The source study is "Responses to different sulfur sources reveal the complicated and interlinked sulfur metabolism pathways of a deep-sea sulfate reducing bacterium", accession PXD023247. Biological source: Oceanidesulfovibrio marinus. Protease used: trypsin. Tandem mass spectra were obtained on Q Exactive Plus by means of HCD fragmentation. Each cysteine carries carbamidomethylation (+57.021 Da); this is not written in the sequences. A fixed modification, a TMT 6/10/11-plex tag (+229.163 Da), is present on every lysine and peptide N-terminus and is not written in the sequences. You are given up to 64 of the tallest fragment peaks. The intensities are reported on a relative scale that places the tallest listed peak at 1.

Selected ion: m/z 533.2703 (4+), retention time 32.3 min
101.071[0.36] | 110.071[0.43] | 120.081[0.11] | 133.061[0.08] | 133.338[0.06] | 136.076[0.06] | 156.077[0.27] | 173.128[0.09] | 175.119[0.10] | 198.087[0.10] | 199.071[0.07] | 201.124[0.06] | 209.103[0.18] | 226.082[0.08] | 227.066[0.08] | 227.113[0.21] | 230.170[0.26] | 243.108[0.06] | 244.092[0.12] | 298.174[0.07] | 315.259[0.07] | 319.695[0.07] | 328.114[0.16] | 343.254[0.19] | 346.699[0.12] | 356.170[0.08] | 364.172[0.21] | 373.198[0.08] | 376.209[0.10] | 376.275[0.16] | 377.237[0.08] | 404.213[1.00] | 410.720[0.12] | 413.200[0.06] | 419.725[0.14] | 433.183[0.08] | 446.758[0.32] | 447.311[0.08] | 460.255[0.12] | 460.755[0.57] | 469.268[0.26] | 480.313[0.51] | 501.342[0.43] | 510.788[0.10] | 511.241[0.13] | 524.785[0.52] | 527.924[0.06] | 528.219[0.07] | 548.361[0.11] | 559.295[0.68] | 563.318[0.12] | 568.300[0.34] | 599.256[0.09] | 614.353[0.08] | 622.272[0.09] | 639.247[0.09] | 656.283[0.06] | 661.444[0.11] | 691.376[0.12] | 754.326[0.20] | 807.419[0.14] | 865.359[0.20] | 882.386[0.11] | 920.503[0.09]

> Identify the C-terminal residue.
Histidine (H).

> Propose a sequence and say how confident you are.
IHPDDIQSIQDQFHAH
Confidence: very high

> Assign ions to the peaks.
y1 156.077
y2 227.113
y3 364.172
y4 511.241
y6 754.326
y7 882.386
b1 343.254
b2 480.313
b4++ 346.699
b5 807.419
b5++ 404.213
b6 920.503
b6++ 460.755
b7++ 524.785
b8++ 568.300
y2-H2O 209.103
y5-NH3 622.272
y7-NH3 865.359
y7-NH3++ 433.183
b8-H2O++ 559.295
a1 315.259
internal SI-CO 173.128
internal SI 201.124
internal QD 244.092
internal PDD 328.114
internal FHA 356.170
internal DQFH 528.219
internal PDDIQS 656.283
Q immonium 101.071
H immonium 110.071
F immonium 120.081
cleaved tag 230.170

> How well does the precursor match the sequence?
The m/z calculates to 533.2696, so the error is +1.3 ppm.

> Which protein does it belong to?
histidine kinase (DQK91_01420, A0A6P1ZMP9), residues 250 to 265 (not unique: other genes encoding it, 1).

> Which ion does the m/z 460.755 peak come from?
The signal at m/z 460.755 is annotated b6++: the first 6 residues (IHPDDI), charge 2+.